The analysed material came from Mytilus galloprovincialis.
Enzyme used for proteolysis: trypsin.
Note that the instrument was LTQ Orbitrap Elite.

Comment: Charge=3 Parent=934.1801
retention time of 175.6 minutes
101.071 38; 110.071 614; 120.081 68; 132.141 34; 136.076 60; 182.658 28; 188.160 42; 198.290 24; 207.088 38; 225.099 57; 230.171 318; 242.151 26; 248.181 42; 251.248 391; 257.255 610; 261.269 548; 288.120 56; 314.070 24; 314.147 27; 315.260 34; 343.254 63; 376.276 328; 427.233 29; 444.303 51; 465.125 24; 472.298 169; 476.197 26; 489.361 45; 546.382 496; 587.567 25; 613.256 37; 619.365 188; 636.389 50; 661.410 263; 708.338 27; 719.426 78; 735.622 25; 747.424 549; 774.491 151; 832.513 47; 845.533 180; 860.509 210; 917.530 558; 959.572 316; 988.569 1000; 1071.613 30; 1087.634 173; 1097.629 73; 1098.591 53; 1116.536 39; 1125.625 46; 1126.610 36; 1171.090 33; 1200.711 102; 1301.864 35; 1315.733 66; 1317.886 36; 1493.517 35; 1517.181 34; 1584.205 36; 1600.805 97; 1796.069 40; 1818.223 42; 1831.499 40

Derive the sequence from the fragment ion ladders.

The precursor appears at m/z 934.1801 with charge 3+; its neutral mass is 2799.518 Da.

y series, read from the C-terminus, beginning at water plus a proton (19.018):
y1 376.276: +357.258 = K(+229.16)
y2 489.361: +113.085 = L/I
y3 546.382: +57.021 = G
y4 661.410: +115.028 = D
y5 774.491: +113.081 = L/I
y6 845.533: +71.042 = A
y7 959.572: +114.039 = N
y8 1087.634: +128.062 = Q
y9 1200.711: +113.077 = L/I
y10 1315.733: +115.022 = D
Last y -> MH+ (whole peptide): 1484.79 = a gap (residues unknown)

For the b series, read from the N-terminus and start from a proton (1.007):
b1 343.254: +342.247 = L/I with the terminal +229.16
b2 472.298: +129.044 = E
b3 619.365: +147.067 = F
b4 747.424: +128.059 = Q
b5 860.509: +113.085 = L/I
b6 917.530: +57.021 = G
b7 988.569: +71.039 = A
b8 1125.625: +137.056 = H
b? 1600.805: +475.180 = a gap (residues unknown)

Given the precursor mass, the b ion at 1125.625 and the y ion at 1315.733 break bonds that are 360.18 apart: a gap (residues unknown)

Sequence with mass gaps: [+229.1629]-LEFQLGAH{360.18}DLQNALDGLK[+229.1629]. Mass does not tell L from I, so L stands for either.

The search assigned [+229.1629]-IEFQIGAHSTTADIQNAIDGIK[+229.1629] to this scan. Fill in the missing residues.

360.18 Da is STTA, whose residues add up to 360.164.
Peptide mass: 2799.517 Da (calculated).

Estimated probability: 99%
Matched peaks:
988.57  b7
110.07  immonium H
917.53  b6
747.42  b4
546.38  y3
376.28  y1
230.17  intact tag
959.57  y7
661.41  y4
860.51  b5
619.37  b3
845.53  y6
1087.63  y8
472.30  b2
774.49  y5
1200.71  y9
1600.81  b13
719.43  a4
1097.63  a8
120.08  immonium F
1315.73  y10
343.25  b1
225.10  internal-HS
288.12  internal-TAD
444.30  a2
832.51  a5
1125.63  b8
489.36  y2
101.07  immonium Q
207.09  internal-HS-H2O
315.26  a1
427.23  internal-IQNA
314.15  internal-QNA
242.15  internal-QI